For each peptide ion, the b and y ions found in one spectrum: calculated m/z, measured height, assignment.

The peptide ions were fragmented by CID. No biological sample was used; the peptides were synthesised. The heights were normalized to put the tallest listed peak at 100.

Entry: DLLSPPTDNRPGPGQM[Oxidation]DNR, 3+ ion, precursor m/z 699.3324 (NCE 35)
229.12, 6 = b2
276.12, 1 = y4^2
289.16, 3 = y2
340.15, 1 = y5^2
342.20, 8 = b3
404.19, 1 = y3
417.18, 1 = y7^2
429.23, 14 = b4
494.22, 2 = y9^2
526.29, 1 = b5
551.22, 1 = y4
555.28, 2 = b10^2
572.27, 1 = y10^2
603.81, 1 = b11^2
629.29, 4 = y11^2
632.32, 2 = b12^2
679.28, 3 = y5
709.36, 1 = b14^2
724.39, 1 = b7
736.30, 1 = y6
737.33, 1 = y13^2
773.39, 1 = b15^2
785.85, 5 = y14^2
834.38, 100 = y15^2
839.41, 2 = b8
846.90, 1 = b16^2
877.90, 62 = y16^2
890.38, 1 = y8
904.42, 2 = b17^2
934.44, 22 = y17^2
953.46, 1 = b9
961.44, 2 = b18^2
987.43, 1 = y9
1109.56, 1 = b10
1143.53, 1 = y10
1206.61, 1 = b11
1257.58, 1 = y11
1263.63, 1 = b12
1360.69, 1 = b13
1417.71, 1 = b14

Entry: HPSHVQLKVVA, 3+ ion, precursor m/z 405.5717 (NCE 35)
189.12, 6 = y2
230.11, 5 = b4^2
235.12, 9 = b2
279.64, 7 = b5^2
288.19, 3 = y3
322.15, 2 = b3
329.22, 3 = y6^2
343.67, 13 = b6^2
378.75, 18 = y7^2
400.21, 2 = b7^2
416.29, 3 = y4
447.28, 4 = y8^2
459.21, 22 = b4
464.26, 12 = b8^2
490.80, 3 = y9^2
513.80, 18 = b9^2
529.37, 13 = y5
539.32, 100 = y10^2
558.28, 3 = b5
563.33, 15 = b10^2
657.43, 9 = y6
686.34, 1 = b6
756.50, 1 = y7
799.42, 2 = b7
893.56, 1 = y8
927.52, 1 = b8
980.59, 1 = y9

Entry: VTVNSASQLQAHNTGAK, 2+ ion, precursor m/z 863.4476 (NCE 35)
275.17, 2 = y3
300.19, 2 = b3
376.22, 11 = y4
413.71, 1 = y8^2
414.23, 3 = b4
470.25, 16 = y9^2
490.26, 29 = y5
501.27, 6 = b5
572.30, 15 = b6
577.80, 3 = y11^2
613.32, 7 = y12^2
627.32, 64 = y6
656.83, 23 = y13^2
659.34, 7 = b7
675.84, 2 = b13^2
698.36, 79 = y7
713.86, 44 = y14^2
726.37, 3 = b14^2
754.88, 13 = b15^2
763.39, 46 = y15^2
787.39, 5 = b8
790.39, 10 = b16^2
813.91, 34 = y16^2
826.42, 76 = y8
900.48, 7 = b9
939.50, 63 = y9
1028.54, 6 = b10
1067.56, 35 = y10
1099.57, 16 = b11
1154.59, 100 = y11
1225.63, 39 = y12
1236.63, 40 = b12
1312.66, 21 = y13
1350.68, 18 = b13
1426.70, 13 = y14
1451.72, 19 = b14
1508.75, 8 = b15
1525.77, 1 = y15
1579.78, 8 = b16

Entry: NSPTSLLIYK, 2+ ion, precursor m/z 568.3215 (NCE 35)
202.08, 12 = b2
299.14, 2 = b3
310.18, 7 = y2
325.22, 1 = y5^2
400.18, 1 = b4
419.26, 1 = y7^2
423.26, 5 = y3
467.78, 100 = y8^2
487.21, 2 = b5
511.30, 27 = y9^2
536.34, 13 = y4
600.30, 1 = b6
649.43, 4 = y5
713.38, 2 = b7
736.46, 4 = y6
826.47, 4 = b8
837.51, 6 = y7
934.56, 76 = y8
989.53, 3 = b9
1021.59, 1 = y9

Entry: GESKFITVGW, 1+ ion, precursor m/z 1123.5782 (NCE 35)
361.19, 1 = y3
402.20, 2 = b4
462.23, 1 = y4
549.27, 7 = b5
575.32, 1 = y5
662.35, 38 = b6
722.39, 2 = y6
763.40, 14 = b7
850.48, 2 = y7
862.47, 100 = b8
919.49, 29 = b9
937.51, 15 = y8

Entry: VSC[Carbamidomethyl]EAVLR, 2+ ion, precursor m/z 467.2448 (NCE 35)
175.12, 5 = y1
187.11, 6 = b2
288.20, 15 = y2
294.18, 1 = y5^2
347.14, 2 = b3
374.19, 58 = y6^2
387.27, 9 = y3
417.71, 18 = y7^2
458.31, 100 = y4
476.18, 3 = b4
547.22, 5 = b5
587.35, 15 = y5
646.29, 5 = b6
747.38, 26 = y6
759.37, 4 = b7
834.41, 9 = y7

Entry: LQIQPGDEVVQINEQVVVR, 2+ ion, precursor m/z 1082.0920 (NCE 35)
355.23, 4 = b3
373.26, 8 = y3
472.32, 4 = y4
483.29, 11 = b4
542.81, 1 = y9^2
580.35, 1 = b5
592.34, 1 = y10^2
600.38, 8 = y5
637.37, 2 = b6
706.40, 1 = y12^2
729.43, 6 = y6
752.39, 3 = b7
763.91, 1 = y13^2
792.42, 1 = y14^2
840.95, 57 = y15^2
843.47, 46 = y7
881.44, 6 = b8
904.98, 21 = y16^2
956.55, 27 = y8
961.52, 18 = y17^2
980.50, 16 = b9
1025.55, 4 = y18^2
1084.61, 4 = y9
1183.68, 32 = y10
1207.63, 11 = b11
1282.75, 13 = y11
1320.72, 18 = b12
1411.79, 15 = y12
1434.76, 2 = b13
1526.82, 2 = y13
1563.80, 3 = b14
1583.84, 4 = y14
1680.89, 100 = y15
1691.86, 3 = b15
1790.93, 7 = b16
1808.95, 3 = y16
1890.00, 2 = b17
1922.03, 1 = y17
1989.07, 4 = b18

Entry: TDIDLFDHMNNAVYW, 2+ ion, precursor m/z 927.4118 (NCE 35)
330.17, 1 = b3
368.16, 55 = y2
445.19, 2 = b4
467.23, 4 = y3
479.22, 1 = b8^2
538.27, 2 = y4
558.28, 1 = b5
575.24, 1 = y9^2
652.31, 2 = y5
658.78, 1 = b11^2
694.30, 10 = b12^2
705.32, 2 = y11^2
705.35, 2 = b6
743.84, 33 = b13^2
762.83, 1 = y12^2
766.35, 2 = y6
819.37, 1 = y13^2
820.37, 1 = b7
825.37, 56 = b14^2
876.89, 1 = y14^2
897.39, 1 = y7
957.43, 1 = b8
1034.45, 1 = y8
1088.47, 2 = b9
1149.48, 2 = y9
1202.51, 5 = b10
1296.55, 2 = y10
1316.56, 6 = b11
1387.59, 15 = b12
1409.63, 1 = y11
1486.66, 100 = b13
1524.66, 1 = y12
1649.73, 3 = b14

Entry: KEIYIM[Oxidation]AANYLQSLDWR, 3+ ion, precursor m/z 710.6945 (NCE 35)
258.14, 2 = b2
295.16, 1 = y4^2
324.19, 1 = b5^2
338.67, 2 = y5^2
361.20, 44 = y2
371.23, 7 = b3
397.71, 3 = b6^2
402.70, 13 = y6^2
433.23, 5 = b7^2
459.25, 14 = y7^2
468.75, 6 = b8^2
476.23, 49 = y3
525.77, 7 = b9^2
534.29, 11 = b4
540.78, 10 = y8^2
589.31, 33 = y4
597.80, 11 = y9^2
607.30, 100 = b10^2
633.32, 11 = y10^2
647.38, 33 = b5
663.84, 41 = b11^2
668.84, 14 = y11^2
676.34, 91 = y5
727.87, 41 = b12^2
742.35, 16 = y12^2
771.39, 47 = b13^2
794.41, 16 = b6
798.90, 9 = y13^2
804.40, 99 = y6
827.93, 48 = b14^2
865.45, 16 = b7
880.43, 16 = y14^2
885.44, 56 = b15^2
917.48, 38 = y7
936.49, 18 = b8
978.48, 22 = b16^2
1001.49, 26 = y16^2
1050.53, 12 = b9
1080.55, 9 = y8
1194.59, 10 = y9
1213.59, 17 = b10
1265.63, 1 = y10
1326.68, 9 = b11
1336.66, 1 = y11
1454.73, 1 = b12
1483.70, 1 = y12
1541.77, 1 = b13
1596.78, 1 = y13

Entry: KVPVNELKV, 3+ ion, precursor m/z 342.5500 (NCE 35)
118.09, 15 = y1
163.12, 1 = b3^2
180.14, 1 = y3^2
212.65, 28 = b4^2
228.17, 37 = b2
244.66, 22 = y4^2
246.18, 52 = y2
269.67, 74 = b5^2
301.68, 83 = y5^2
325.22, 83 = b3
334.19, 83 = b6^2
351.21, 2 = y6^2
359.27, 98 = y3
390.73, 32 = b7^2
399.74, 31 = y7^2
424.29, 100 = b4
449.27, 3 = y8^2
454.78, 31 = b8^2
488.31, 98 = y4
538.33, 15 = b5
602.35, 24 = y5
667.38, 4 = b6
701.42, 1 = y6
780.46, 3 = b7

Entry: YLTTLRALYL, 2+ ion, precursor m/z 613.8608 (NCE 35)
277.15, 15 = b2
295.17, 64 = y2
318.20, 1 = y5^2
378.20, 5 = b3
408.25, 3 = y3
410.24, 1 = b7^2
425.26, 1 = y7^2
466.78, 14 = b8^2
475.79, 5 = y8^2
479.25, 5 = b4
479.29, 5 = y4
548.31, 99 = b9^2
592.33, 6 = b5
635.39, 15 = y5
748.44, 16 = b6
748.47, 16 = y6
819.47, 8 = b7
849.52, 10 = y7
932.56, 100 = b8
950.57, 46 = y8
1063.65, 1 = y9
1095.62, 11 = b9